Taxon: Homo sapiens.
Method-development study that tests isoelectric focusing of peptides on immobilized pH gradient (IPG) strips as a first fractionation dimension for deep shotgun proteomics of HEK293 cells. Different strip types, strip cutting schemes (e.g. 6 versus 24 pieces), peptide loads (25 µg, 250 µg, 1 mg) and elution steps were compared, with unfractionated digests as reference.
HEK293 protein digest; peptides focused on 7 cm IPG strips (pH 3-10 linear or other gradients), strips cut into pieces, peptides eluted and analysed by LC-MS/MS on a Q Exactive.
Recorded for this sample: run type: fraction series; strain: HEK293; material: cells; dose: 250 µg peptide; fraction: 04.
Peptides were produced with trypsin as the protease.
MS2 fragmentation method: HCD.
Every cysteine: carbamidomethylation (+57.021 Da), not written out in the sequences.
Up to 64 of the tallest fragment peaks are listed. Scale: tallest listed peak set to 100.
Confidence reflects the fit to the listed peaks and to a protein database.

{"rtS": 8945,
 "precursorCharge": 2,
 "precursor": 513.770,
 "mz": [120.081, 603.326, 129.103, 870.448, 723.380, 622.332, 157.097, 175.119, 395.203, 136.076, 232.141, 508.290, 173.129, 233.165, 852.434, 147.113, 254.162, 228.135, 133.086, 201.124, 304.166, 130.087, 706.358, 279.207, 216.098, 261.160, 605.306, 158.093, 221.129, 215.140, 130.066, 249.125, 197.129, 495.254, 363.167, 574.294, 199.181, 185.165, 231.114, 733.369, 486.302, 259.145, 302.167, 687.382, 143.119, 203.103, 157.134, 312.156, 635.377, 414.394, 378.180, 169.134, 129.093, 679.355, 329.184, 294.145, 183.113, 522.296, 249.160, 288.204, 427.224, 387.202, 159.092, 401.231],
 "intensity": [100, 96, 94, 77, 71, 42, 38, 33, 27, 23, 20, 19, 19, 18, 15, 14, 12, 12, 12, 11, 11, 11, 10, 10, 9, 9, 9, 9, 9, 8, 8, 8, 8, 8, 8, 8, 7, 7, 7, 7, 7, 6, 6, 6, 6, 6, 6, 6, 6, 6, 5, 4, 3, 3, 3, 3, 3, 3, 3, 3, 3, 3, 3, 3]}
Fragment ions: y1 (175.119) | y2 (232.141) | y3 (395.203) | y4 (508.290) | y5 (622.332) | y6 (723.380) | y7 (870.448) | b1 (157.097) | b2 (304.166) | b7 (852.434) | y1-NH3 (158.093) | y3-NH3 (378.180) | y5-NH3 (605.306) | y6-NH3 (706.358) | b3-H2O (387.202) | a1 (129.103) | internal TN (216.098) | internal FT-CO (221.129) | internal NL (228.135) | internal FT-H2O (231.114) | internal FT (249.125) | internal TNL (329.184) | internal FTN (363.167) | F immonium (120.081) | Y immonium (136.076)
Best match: [Carbamyl]-IFTNLYGR [0.99]
Theoretical neutral mass: 1025.5294 Da; Share of listed intensity explained: 64%; Backbone bonds with an ion: 7 of 7; Protein: NADH dehydrogenase [ubiquinone] flavoprotein 1, mitochondrial (NDUFV1, P49821); Measured neutral mass: 1025.525 Da